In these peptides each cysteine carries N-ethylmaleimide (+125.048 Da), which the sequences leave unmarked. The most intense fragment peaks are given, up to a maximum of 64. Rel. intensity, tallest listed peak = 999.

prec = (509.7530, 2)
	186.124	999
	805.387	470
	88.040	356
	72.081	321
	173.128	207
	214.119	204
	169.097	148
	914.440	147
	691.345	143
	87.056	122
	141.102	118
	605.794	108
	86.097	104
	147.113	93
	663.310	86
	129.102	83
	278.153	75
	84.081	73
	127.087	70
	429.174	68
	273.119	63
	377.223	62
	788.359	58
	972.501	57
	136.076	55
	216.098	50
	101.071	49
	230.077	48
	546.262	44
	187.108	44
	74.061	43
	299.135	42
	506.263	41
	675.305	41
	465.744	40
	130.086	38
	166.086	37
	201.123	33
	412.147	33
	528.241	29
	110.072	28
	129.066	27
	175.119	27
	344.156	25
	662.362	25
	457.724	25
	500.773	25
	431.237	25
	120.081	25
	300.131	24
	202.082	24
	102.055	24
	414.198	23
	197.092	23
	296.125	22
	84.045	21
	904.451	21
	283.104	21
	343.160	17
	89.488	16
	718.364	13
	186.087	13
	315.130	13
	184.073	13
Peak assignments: 147.113 [y1 +K] | 278.153 [y2 +M] | 377.223 [y3 +V] | 506.263 [y4 +E] | 691.345 [y6 +GQ] | 805.387 [y7 +N] | 904.451 [y8 +V] | 214.119 [b2 +NV] | 129.102 [y1-H2O] | 130.086 [y1-NH3] | 788.359 [y7-NH3] | 197.092 [b2-NH3] | 87.056 [a1] | 186.124 [a2] | 186.087 [int(GQ)] | 300.131 [int(NGQ)] | 315.130 [int(GQE)] | 414.198 [int(GQEV)] | 429.174 [int(NGQE)] | 72.081 [immonium V] | 84.045 [immonium E-H2O] | 84.081 [immonium K-NH3] | 101.071 [immonium Q] | 102.055 [immonium E]
Leading candidate: NVNGQEVMK
Assignment confidence: 0.99
PTMs: none | Chemical formula: C41H71N13O15S | Error: +0.1 ppm | Explained intensity: 56% | Bond coverage: 7 of 8 | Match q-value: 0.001 | Specificity: one end was not made by the enzyme | Order not shown by the fragments: G4-Q5

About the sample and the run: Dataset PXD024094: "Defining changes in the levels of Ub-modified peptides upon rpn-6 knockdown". Biological source: Caenorhabditis elegans. Recorded for this sample: material: whole worms; genotype: wild type; time: day 5 of adulthood; extract: diGly (K-ε-GG) peptide enrichment; treatment: vector RNAi (control). The digest was prepared with trypsin. Run on Q Exactive HF, fragmented with HCD.